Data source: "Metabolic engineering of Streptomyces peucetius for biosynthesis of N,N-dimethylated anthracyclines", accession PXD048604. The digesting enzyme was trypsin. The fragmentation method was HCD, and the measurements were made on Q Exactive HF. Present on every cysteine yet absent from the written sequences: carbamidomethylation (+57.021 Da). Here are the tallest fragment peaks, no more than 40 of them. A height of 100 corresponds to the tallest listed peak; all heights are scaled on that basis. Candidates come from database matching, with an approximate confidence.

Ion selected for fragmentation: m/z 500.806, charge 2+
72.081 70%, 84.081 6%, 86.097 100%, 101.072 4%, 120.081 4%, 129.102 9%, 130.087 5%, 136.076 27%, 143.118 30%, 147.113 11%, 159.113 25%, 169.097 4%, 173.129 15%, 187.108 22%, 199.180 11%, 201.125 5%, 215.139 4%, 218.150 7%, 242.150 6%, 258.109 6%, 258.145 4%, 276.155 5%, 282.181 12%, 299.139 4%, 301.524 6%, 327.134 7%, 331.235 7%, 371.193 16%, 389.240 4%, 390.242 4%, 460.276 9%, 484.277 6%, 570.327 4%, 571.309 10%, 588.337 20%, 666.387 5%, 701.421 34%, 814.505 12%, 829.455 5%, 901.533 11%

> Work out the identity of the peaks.
y1 +K at 147.113, y2 +A at 218.150, y3 +I at 331.235, y4 +E at 460.276, y5 +Q at 588.337, y6 +L at 701.421, y7 +I at 814.505, y8 +S at 901.533, b2 +VS at 187.108, y1-H2O at 129.102, y1-NH3 at 130.087, y2-NH3 at 201.125, y5-H2O at 570.327, y5-NH3 at 571.309, b2-H2O at 169.097, b3-H2O at 282.181, a2 at 159.113, int(LQ) at 242.150, int(QE) at 258.109, int(LQE) at 371.193, int(ILQE) at 484.277, immonium V at 72.081, immonium K-NH3 at 84.081, immonium L/I at 86.097, immonium Q at 101.072

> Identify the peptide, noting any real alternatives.
* VSILQEIAK | secure

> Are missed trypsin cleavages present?
Zero.

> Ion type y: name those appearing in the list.
y1, y2, y3, y4, y5, y6, y7 and y8.

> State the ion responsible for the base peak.
What appears at m/z 86.097 is immonium L/I, namely the immonium ion of leucine or isoleucine.

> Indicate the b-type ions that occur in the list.
b2.